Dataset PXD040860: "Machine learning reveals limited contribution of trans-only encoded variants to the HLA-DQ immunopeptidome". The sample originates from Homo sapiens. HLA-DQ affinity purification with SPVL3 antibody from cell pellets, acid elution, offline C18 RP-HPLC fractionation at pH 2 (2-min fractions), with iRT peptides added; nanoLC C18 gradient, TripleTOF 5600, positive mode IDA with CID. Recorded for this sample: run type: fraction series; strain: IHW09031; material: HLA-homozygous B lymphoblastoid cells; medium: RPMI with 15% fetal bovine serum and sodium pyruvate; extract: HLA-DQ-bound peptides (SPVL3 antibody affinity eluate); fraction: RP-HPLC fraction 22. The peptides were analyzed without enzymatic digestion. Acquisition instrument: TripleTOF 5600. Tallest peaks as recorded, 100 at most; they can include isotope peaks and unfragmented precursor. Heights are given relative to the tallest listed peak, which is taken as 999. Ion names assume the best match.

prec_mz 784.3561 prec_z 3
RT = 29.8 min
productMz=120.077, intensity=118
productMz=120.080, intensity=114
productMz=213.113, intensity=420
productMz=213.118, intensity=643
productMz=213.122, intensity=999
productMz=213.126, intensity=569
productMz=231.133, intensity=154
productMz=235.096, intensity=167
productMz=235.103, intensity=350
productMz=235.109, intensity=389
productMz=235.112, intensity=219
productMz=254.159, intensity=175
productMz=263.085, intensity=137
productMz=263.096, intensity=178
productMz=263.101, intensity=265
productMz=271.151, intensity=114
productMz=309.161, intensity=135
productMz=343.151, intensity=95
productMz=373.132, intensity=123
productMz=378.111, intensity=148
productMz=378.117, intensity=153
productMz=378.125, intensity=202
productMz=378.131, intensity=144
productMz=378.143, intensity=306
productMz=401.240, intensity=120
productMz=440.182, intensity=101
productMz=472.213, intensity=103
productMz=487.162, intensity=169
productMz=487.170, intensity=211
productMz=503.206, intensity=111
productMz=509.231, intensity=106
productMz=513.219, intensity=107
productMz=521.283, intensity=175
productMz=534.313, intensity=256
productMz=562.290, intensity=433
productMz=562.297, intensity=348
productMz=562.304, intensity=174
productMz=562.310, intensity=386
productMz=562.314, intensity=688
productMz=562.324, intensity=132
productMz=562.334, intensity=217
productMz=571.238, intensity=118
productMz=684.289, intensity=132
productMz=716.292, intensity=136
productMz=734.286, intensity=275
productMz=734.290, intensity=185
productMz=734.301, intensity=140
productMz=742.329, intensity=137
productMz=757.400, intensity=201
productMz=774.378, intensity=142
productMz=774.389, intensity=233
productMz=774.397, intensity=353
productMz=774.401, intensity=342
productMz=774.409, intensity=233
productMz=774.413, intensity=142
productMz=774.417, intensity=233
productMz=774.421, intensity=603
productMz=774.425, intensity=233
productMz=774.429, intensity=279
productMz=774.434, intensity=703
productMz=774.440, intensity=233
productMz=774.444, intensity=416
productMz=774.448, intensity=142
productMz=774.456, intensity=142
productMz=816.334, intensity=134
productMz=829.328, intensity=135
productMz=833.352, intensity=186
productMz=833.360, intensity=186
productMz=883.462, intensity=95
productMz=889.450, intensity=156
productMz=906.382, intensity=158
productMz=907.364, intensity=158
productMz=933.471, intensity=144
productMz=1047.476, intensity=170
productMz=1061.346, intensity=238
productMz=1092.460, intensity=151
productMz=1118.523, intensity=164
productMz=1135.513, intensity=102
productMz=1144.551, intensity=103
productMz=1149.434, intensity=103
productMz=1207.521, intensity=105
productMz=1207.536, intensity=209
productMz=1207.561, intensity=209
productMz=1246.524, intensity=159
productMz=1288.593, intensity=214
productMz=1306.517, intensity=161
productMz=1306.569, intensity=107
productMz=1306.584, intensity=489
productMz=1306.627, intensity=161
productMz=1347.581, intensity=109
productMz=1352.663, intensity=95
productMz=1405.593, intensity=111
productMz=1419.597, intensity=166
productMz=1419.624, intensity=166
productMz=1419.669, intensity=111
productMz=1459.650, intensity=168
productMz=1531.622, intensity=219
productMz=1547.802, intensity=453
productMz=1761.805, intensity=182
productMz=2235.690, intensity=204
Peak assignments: 120.080 imm F; 213.122 y2; 235.109 a2; 263.101 b2; 378.131 b3; 716.292 b7-18; 734.301 b7; 757.400 y7-17; 774.425 y7; 833.360 b8; 889.450 y8; 907.364 b17-17^2; 1047.476 b10; 1118.523 y10; 1347.581 b13; 1419.624 y13
Interpretation: DFDLGDAVVDGENDDPRPPNPP - almost certain, 99%
Modifications: none | Precursor mass error: +4.9 ppm | Protein's organism: Homo sapiens